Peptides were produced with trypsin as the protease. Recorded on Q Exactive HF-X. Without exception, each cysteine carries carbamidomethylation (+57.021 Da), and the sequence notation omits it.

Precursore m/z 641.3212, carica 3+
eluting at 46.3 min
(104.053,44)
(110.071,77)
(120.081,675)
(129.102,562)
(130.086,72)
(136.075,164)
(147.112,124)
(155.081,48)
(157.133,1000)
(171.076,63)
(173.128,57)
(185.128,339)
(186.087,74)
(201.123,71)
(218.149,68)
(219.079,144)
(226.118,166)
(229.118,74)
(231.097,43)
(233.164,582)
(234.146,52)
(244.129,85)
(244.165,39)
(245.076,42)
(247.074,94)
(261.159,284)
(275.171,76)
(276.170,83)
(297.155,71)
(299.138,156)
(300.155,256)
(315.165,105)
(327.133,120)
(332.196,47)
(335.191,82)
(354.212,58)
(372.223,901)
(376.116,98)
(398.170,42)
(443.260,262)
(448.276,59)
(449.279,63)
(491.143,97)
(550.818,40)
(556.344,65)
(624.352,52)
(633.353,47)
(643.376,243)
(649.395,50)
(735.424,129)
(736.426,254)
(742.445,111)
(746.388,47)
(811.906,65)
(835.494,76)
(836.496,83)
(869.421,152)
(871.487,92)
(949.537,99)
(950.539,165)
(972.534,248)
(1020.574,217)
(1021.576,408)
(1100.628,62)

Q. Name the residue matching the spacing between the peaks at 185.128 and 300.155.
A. Between the peaks lies a gap of 115.027, matching aspartate (D), for which the residue mass is 115.027.

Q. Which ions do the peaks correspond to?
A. {"147.112": "y1 +K", "218.149": "y2 +A", "275.171": "y3 +G", "372.223": "y4 +P", "443.260": "y5 +A", "556.344": "y6 +I", "643.376": "y7 +S", "742.445": "y8 +V", "871.487": "y9 +E", "972.534": "y10 +T", "1100.628": "y11 +K", "550.818": "y11^2", "624.352": "y12^2 +F", "746.388": "y14^2 +ED", "811.906": "y15^2 +M", "869.421": "y16^2 +D", "185.128": "b2 +AL", "300.155": "b3 +D", "129.102": "y1-H2O", "130.086": "y1-NH3", "201.123": "y2-NH3", "354.212": "y4-H2O", "157.133": "a2", "155.081": "PG internal", "219.079": "DM-CO internal", "226.118": "APG internal", "229.118": "LD internal", "231.097": "TE internal", "245.076": "ED internal", "247.074": "DM internal", "276.170": "FK internal", "297.155": "APGA internal", "376.116": "DME internal", "491.143": "DMED internal", "104.053": "imm(M)", "120.081": "imm(F)"}

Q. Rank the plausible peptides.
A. ALDMEDFKTEVSIAPGAK (high, 99%)
Further peaks fit a co-eluting peptide: FLANVSTVLTSK (2+), giving y2 234.146, b2 261.159, b3 332.196, y3 335.191, y4 448.276, y7 735.424